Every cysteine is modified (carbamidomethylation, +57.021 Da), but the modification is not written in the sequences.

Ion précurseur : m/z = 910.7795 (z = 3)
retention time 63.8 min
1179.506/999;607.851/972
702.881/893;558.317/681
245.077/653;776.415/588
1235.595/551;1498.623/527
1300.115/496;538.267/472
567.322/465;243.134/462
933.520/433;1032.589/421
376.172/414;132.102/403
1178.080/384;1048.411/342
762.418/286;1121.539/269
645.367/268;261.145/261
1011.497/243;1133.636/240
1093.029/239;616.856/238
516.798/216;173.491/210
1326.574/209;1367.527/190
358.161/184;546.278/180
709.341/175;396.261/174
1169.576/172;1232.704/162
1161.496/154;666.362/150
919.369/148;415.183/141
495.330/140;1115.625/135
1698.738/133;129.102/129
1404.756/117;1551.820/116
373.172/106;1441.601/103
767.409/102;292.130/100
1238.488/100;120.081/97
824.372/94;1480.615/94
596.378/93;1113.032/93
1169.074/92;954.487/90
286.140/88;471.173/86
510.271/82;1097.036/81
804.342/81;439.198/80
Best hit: YGAFVKPAVVTVGDFPEEDYGLDEI
How sure: 0.99
Modified residues: none
Theoretical neutral mass: 2729.3112 Da
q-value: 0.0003
Order not shown by the fragments: Y1-A3, P7-V9, P16-E18
Matched peaks: {"132.102": "y1", "261.145": "y2", "376.172": "y3", "546.278": "y5", "709.341": "y6", "824.372": "y7", "1179.506": "y10", "1326.574": "y11", "1441.601": "y12", "1498.623": "y13", "1698.738": "y15", "1097.036": "y20++", "292.130": "b3", "439.198": "b4", "538.267": "b5", "666.362": "b6", "933.520": "b9", "1032.589": "b10", "516.798": "b10++", "1133.636": "b11", "567.322": "b11++", "1232.704": "b12", "616.856": "b12++", "645.367": "b13++", "1404.756": "b14", "702.881": "b14++", "1551.820": "b15", "776.415": "b15++", "1011.497": "b19++", "1093.029": "b20++", "1121.539": "b21++", "1178.080": "b22++", "1235.595": "b23++", "1300.115": "b24++", "243.134": "y2-H2O", "358.161": "y3-H2O", "1161.496": "y10-H2O", "1480.615": "y13-H2O", "1115.625": "b11-H2O", "558.317": "b11-H2O++", "607.851": "b12-H2O++", "767.409": "b15-H2O++", "1113.032": "b21-NH3++", "1169.074": "b22-H2O++", "1169.576": "b22-NH3++", "510.271": "a5", "245.077": "int ED", "286.140": "int GLD", "373.172": "int TVGD", "396.261": "int VKPA", "415.183": "int GLDE", "471.173": "int PEED", "120.081": "F immonium"}

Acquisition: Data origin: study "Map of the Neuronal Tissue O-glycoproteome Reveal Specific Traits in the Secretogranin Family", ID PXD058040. This sample is of Homo sapiens origin. The sample: strain: SH-SY5Y; material: conditioned culture medium (secretome); genotype: wild type; medium: serum-free RPMI. Proteins were proteolysed with trypsin. Which instrument and fragmentation? Orbitrap Fusion and HCD.